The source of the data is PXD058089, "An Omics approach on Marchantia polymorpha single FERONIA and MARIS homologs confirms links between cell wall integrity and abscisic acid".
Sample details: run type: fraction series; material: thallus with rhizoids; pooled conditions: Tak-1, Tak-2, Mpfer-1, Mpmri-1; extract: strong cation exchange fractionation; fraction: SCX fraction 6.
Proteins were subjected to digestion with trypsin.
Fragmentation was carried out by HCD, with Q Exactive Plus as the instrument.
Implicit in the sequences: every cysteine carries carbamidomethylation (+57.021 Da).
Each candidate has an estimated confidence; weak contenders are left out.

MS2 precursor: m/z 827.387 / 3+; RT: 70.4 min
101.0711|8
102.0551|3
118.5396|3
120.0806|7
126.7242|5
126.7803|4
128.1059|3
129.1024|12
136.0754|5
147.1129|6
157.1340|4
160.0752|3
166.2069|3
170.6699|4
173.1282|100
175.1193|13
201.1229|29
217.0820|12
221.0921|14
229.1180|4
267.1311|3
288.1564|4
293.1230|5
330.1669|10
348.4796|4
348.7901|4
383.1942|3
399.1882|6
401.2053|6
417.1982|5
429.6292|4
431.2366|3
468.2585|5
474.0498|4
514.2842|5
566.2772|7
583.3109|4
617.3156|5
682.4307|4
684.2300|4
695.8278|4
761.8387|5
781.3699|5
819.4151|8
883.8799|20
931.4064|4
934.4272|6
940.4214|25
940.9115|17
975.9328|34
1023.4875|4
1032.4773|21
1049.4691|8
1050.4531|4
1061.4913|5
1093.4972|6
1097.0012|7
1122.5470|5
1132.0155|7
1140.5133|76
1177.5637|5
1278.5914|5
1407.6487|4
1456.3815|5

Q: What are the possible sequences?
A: TVSELALDEDETKDDTTWQQR
Confidence in the match: confident, 99%

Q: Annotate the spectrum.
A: 101.0711 -> Imm-Q; 102.0551 -> Imm-E; 173.1282 -> a(2); 175.1193 -> y(1); 201.1229 -> b(2); 217.0820 -> SE internal; 229.1180 -> LD internal; 288.1564 -> b(3); 330.1669 -> SEL internal; 399.1882 -> b(4)-H2O; 401.2053 -> y(6)-H2O(2+); 417.1982 -> b(4); 431.2366 -> y(3); 583.3109 -> b(6)-H2O; 617.3156 -> y(4); 695.8278 -> y(11)-NH3(2+); 761.8387 -> y(12)(2+); 819.4151 -> y(6); 883.8799 -> y(14)(2+); 931.4064 -> y(15)-H2O(2+); 934.4272 -> y(7); 940.4214 -> y(15)(2+); 975.9328 -> y(16)(2+); 1023.4875 -> y(17)-H2O(2+); 1032.4773 -> y(17)(2+); 1049.4691 -> y(8); 1097.0012 -> y(18)(2+); 1132.0155 -> y(19)-NH3(2+); 1140.5133 -> y(19)(2+); 1177.5637 -> y(9); 1278.5914 -> y(10); 1407.6487 -> y(11)